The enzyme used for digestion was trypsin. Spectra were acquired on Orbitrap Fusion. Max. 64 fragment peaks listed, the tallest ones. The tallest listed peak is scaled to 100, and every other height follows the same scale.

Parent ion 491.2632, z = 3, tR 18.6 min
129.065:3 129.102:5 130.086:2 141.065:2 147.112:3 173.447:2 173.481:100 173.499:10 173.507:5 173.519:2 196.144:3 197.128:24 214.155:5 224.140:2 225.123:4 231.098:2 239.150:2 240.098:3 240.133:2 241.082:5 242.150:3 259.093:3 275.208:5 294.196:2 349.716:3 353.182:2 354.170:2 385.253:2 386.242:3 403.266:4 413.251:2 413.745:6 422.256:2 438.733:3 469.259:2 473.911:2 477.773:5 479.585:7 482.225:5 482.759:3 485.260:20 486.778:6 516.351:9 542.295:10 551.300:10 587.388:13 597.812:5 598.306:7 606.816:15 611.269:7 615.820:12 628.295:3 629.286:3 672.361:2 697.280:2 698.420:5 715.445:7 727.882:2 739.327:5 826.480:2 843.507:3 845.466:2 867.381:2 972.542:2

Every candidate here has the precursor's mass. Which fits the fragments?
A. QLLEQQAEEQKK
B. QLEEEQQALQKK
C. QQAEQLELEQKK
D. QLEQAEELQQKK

Option: B; peptide: QLEEEQQALQKK. Matching b and y ions: 6 for A, 15 for B, 4 for C and 7 for D.

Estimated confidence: 0.99
Peak assignments: 147.112 = y1; 275.208 = y2; 403.266 = y3; 516.351 = y4; 587.388 = y5; 294.196 = y5 2+; 715.445 = y6; 843.507 = y7; 422.256 = y7 2+; 972.542 = y8; 486.778 = y8 2+; 551.300 = y9 2+; 615.820 = y10 2+; 672.361 = y11 2+; 242.150 = b2; 129.102 = y1-H2O; 130.086 = y1-NH3; 385.253 = y3-H2O; 386.242 = y3-NH3; 698.420 = y6-NH3; 349.716 = y6-NH3 2+; 826.480 = y7-NH3; 413.745 = y7-NH3 2+; 477.773 = y8-H2O 2+; 542.295 = y9-H2O 2+; 606.816 = y10-H2O 2+; 224.140 = b2-H2O; 225.123 = b2-NH3; 353.182 = b3-H2O; 354.170 = b3-NH3; 482.225 = b4-H2O; 611.269 = b5-H2O; 739.327 = b6-H2O; 867.381 = b7-H2O; 214.155 = a2; 485.260 = parent-H2O 3+; 231.098 = EE-CO internal; 241.082 = EE-H2O internal; 259.093 = EE internal